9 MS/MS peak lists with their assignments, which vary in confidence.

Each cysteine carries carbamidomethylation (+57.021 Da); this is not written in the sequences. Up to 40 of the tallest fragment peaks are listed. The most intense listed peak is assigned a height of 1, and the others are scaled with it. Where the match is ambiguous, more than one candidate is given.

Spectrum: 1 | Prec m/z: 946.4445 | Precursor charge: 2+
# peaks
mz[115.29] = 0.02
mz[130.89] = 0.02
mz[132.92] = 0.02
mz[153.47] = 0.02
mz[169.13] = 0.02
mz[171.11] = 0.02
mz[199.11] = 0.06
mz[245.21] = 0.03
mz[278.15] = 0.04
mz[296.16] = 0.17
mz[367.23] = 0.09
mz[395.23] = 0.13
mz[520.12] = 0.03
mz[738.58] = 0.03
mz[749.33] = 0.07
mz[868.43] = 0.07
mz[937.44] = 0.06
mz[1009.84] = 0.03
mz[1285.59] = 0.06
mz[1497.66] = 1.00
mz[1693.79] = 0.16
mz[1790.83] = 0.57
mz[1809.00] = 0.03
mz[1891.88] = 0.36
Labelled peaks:
y8 868.43
y13 1285.59
y15 +PD 1497.66
y15^2+ 749.33
y17 +PV 1693.79
y18 +P 1790.83
b2 +TP 199.11
b3 +P 296.16
b4 +V 395.23
b3-18 278.15
a2 171.11
a4 367.23
parent-18^2+ 937.44
parent 1891.88
Top candidate: TPPVPDSGSAN[+0.9840]GSFFAPSR, probability 80%

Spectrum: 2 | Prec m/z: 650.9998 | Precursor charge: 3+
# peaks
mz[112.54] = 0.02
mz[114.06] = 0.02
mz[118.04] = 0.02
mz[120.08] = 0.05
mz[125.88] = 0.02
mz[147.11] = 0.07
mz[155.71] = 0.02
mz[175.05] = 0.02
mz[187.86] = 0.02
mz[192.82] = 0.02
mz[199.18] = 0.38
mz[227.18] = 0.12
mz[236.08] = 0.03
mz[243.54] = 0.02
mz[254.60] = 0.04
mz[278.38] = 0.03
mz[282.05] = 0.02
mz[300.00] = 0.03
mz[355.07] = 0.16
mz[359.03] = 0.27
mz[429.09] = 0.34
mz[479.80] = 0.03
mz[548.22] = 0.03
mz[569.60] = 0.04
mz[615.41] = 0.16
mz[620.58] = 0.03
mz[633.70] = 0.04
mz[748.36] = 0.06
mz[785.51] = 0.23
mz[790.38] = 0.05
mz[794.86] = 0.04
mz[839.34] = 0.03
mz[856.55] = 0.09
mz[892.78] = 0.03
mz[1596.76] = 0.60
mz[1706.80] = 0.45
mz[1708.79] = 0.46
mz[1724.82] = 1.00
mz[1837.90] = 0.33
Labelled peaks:
y1 +K 147.11
y5 615.41
y7 +GL 785.51
y8 +A 856.55
y13^2+ 748.36
y14 +T 1596.76
y15 +Q 1724.82
y16 +L 1837.90
b2 +LL 227.18
y15-18 1706.80
a2 199.18
Top candidate: LLQTDDEEEAGLLELLK, carrying a sodium ion in place of a proton (+21.982 Da) at an undetermined site, probability 90%

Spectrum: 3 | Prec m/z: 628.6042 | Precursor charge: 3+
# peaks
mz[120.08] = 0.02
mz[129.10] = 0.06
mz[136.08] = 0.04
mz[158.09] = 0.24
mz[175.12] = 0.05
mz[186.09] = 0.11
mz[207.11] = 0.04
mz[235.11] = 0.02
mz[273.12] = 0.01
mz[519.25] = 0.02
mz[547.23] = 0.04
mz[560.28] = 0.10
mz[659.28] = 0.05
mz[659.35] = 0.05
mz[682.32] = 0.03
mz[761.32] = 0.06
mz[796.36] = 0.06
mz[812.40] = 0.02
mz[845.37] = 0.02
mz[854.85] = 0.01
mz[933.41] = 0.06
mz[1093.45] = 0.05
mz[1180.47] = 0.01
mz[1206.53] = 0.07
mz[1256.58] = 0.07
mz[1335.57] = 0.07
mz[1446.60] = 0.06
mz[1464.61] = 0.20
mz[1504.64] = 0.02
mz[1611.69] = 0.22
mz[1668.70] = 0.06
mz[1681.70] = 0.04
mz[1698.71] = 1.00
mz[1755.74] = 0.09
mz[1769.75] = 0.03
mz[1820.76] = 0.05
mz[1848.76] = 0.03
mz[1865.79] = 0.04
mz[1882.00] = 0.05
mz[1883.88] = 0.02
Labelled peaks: -
Top candidate: unassigned

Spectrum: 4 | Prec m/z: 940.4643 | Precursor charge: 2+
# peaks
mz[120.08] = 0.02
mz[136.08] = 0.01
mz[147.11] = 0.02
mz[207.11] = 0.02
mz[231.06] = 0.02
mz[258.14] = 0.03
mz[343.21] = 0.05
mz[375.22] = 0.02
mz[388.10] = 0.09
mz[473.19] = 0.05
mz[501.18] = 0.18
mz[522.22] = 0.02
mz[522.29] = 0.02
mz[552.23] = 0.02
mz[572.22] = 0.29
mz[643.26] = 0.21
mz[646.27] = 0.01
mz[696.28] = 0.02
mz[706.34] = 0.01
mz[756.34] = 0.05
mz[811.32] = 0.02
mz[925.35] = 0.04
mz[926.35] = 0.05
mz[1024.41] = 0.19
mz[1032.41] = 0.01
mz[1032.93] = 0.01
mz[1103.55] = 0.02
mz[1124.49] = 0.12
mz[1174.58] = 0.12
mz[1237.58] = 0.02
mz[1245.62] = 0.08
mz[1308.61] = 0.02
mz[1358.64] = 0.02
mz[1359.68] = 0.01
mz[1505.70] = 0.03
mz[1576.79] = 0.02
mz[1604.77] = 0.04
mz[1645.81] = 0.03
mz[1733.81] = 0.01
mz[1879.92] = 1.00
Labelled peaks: -
Top candidate: none found

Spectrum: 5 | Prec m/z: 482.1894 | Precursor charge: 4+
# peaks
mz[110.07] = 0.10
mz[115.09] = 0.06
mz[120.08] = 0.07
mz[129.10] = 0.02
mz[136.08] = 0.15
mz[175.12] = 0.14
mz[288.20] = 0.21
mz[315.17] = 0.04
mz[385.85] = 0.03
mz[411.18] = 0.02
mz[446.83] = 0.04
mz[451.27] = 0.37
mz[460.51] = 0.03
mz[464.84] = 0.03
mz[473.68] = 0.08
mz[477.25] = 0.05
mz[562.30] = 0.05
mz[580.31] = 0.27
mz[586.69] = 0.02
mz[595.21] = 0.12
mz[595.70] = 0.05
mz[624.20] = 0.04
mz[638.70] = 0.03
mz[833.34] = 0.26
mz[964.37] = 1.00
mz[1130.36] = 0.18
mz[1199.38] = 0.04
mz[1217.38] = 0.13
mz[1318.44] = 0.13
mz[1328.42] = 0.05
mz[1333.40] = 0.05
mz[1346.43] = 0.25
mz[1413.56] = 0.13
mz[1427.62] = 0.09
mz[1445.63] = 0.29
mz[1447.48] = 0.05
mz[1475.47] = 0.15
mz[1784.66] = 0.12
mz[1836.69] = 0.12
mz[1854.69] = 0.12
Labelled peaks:
y1 +R 175.12
y2 +I 288.20
y3 +Y 451.27
y4 +E 580.31
y15 1854.69
b10 1130.36
b11 +S 1217.38
b12 +E 1346.43
b13 +E 1475.47
y4-18 562.30
y15-18 1836.69
b11-18 1199.38
b12-18 1328.42
a2 115.09
a12 1318.44
a13 1447.48
F immonium 120.08
Y immonium 136.08
Top candidate: AADEEAFEDNSEEYIR with a calcium ion in place of two protons (+37.947 Da); the site is not settled, probability 40%

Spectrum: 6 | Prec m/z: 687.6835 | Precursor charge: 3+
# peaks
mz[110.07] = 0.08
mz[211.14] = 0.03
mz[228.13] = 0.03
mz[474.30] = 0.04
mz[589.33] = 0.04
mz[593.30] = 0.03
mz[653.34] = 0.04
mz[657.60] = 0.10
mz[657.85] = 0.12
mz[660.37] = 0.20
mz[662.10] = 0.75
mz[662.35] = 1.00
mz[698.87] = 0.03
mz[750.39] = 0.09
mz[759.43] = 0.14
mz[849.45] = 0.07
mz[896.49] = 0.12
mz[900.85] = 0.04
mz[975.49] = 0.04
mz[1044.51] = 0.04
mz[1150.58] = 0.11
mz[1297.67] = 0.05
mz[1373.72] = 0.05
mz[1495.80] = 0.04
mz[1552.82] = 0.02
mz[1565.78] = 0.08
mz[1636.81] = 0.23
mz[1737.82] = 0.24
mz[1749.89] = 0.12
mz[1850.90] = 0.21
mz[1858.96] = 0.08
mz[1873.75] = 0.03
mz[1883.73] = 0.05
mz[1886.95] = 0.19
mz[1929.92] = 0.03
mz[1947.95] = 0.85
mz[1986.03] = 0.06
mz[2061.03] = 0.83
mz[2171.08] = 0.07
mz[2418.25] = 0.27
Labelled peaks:
y5 593.30
y15 1737.82
y16 +L 1850.90
y17 +P 1947.95
b2 +IP 211.14
parent 2061.03
H immonium 110.07
Top candidate: IPLSQEEITLQGHAFEAR, carrying a sodium ion in place of a proton (+21.982 Da) at an undetermined site, probability 25%

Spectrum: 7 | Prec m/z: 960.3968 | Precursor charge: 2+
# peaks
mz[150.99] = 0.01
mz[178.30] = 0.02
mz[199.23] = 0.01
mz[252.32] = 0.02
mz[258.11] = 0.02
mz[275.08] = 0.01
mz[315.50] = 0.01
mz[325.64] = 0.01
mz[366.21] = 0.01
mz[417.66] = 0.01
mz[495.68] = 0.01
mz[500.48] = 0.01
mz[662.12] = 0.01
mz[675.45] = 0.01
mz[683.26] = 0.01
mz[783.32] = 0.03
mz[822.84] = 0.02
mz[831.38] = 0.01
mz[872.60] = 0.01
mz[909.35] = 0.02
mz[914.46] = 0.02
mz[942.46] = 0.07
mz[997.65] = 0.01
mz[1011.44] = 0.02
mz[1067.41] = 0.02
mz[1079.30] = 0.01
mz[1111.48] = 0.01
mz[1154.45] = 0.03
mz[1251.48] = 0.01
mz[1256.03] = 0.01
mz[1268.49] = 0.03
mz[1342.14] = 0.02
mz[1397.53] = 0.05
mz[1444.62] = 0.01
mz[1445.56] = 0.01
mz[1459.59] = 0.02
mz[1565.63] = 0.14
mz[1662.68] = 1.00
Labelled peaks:
y7 683.26
y9 +PE 909.35
y11 +SA 1067.41
y12 +S 1154.45
y13 +N 1268.49
y14 +E 1397.53
y16 +PA 1565.63
y17 +P 1662.68
b3 +AAD 258.11
b11 1011.44
b15 1459.59
y13-17 1251.48
Top candidate: AADPPAENSSAPEAEQGGAE + a sodium ion in place of a proton (+21.982 Da) (site open), probability 40%

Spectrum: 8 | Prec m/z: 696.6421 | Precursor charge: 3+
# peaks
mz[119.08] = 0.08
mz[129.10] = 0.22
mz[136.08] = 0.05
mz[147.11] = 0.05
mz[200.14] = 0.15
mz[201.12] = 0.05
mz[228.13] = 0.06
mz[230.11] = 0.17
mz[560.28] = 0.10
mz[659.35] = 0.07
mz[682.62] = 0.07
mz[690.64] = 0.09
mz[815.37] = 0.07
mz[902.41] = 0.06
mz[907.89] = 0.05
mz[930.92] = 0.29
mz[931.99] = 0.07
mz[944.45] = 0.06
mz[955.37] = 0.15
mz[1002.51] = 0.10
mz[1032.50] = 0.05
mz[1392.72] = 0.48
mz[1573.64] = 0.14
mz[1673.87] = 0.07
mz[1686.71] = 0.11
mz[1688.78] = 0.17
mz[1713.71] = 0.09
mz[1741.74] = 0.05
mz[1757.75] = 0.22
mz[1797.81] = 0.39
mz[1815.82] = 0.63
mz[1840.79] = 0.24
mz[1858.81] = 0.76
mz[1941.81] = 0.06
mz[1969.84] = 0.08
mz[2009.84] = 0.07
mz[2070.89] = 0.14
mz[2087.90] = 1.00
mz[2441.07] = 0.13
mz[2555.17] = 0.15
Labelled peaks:
y1 +K 147.11
y9 1002.51
y14 1573.64
y15 +I 1686.71
y16 +A 1757.75
y17 +T 1858.81
b2 +TQ 230.11
b9 955.37
b16 1741.74
b18 +AE 1941.81
y1-18 129.10
y17-18 1840.79
y18-17 1969.84
parent-18^3+ 690.64
parent 2087.90
Top candidate: TQTAIASEDMPNTLTEAEK, carrying a calcium ion in place of two protons (+37.947 Da) at an undetermined site, probability 40%

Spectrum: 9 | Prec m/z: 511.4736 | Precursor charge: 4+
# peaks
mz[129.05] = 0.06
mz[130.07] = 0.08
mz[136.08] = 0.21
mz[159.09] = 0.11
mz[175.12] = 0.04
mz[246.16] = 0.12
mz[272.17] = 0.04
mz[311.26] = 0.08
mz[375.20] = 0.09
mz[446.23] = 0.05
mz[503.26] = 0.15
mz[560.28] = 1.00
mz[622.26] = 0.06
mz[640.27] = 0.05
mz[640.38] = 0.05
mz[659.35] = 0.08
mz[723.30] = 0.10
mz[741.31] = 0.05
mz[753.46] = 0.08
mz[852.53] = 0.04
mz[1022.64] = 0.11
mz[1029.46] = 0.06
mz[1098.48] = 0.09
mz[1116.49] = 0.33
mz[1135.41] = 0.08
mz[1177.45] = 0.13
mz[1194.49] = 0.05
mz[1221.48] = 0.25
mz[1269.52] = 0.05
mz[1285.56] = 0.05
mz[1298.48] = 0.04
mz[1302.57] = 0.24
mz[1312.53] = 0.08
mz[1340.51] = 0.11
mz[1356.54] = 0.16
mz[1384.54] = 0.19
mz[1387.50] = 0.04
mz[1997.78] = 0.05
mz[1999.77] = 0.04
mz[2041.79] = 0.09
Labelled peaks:
y1 +R 175.12
y2 +A 246.16
y3 +E 375.20
y4 +A 446.23
y5 +G 503.26
y6 +G 560.28
y7 +V 659.35
b11 1221.48
b12 +Y 1384.54
a12 1356.54
Y immonium 136.08
W immonium 159.09
Top candidate: NAHS[+79.9663]ATTWSGQYVGGAEAR, probability 35%; NAHSATTWS[+79.9663]GQYVGGAEAR, probability 25%; NAHSAT[+79.9663]TWSGQYVGGAEAR, probability 10%; NAHSATT[+79.9663]WSGQYVGGAEAR, probability 10%

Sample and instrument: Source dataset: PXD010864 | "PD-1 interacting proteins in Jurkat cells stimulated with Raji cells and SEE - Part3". The specimen is from Homo sapiens. The digest was prepared with trypsin. Instrument | Orbitrap Fusion Lumos. Peaks come from MaxQuant's processed lists, in which most multiply charged fragments are given as 1+.